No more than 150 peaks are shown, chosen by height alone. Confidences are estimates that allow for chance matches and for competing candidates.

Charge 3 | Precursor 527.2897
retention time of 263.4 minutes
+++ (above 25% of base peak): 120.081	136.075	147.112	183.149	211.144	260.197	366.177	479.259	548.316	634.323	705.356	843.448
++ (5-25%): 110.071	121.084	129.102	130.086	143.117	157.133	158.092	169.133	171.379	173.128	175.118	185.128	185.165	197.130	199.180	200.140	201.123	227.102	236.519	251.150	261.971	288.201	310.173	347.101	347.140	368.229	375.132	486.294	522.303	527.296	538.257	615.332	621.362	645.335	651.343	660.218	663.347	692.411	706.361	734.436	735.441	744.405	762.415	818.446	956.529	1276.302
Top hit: DIHLPSVLAC[+57.0215]DVIK
Reliability: 0.99
Also possible: none in contention
Modified residues: carbamidomethylation on C10 | Calculated mass: 1578.8440 Da | Matched intensity: 40% | Cleavages seen: 8 of 13 | Source protein: JmjC domain-containing protein (TRIADDRAFT_63974, B3RX21) | Residues: 135-148 | Order not shown by the fragments: D1-H3, P5-S6, C10-V12
Fragment matches: 147.112 y1; 260.197 y2; 634.323 y5; 705.356 y6; 818.446 y7; 366.177 b3; 479.259 b4; 663.347 b6; 762.415 b7; 129.102 y1-H2O; 130.086 y1-NH3; 645.335 b6-H2O; 744.405 b7-H2O; 201.123 a2; 347.101 internal-AC[+57.0215]D; 375.132 internal-C[+57.0215]DV; 110.071 immonium H; 706.361 y6 isotope

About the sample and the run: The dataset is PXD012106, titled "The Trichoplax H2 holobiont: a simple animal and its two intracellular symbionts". Taxonomy: Trichoplax sp. H2. Experimental condition: material: whole animals. enzyme=trypsin. Spectra were acquired by HCD fragmentation; the instrument was Q Exactive.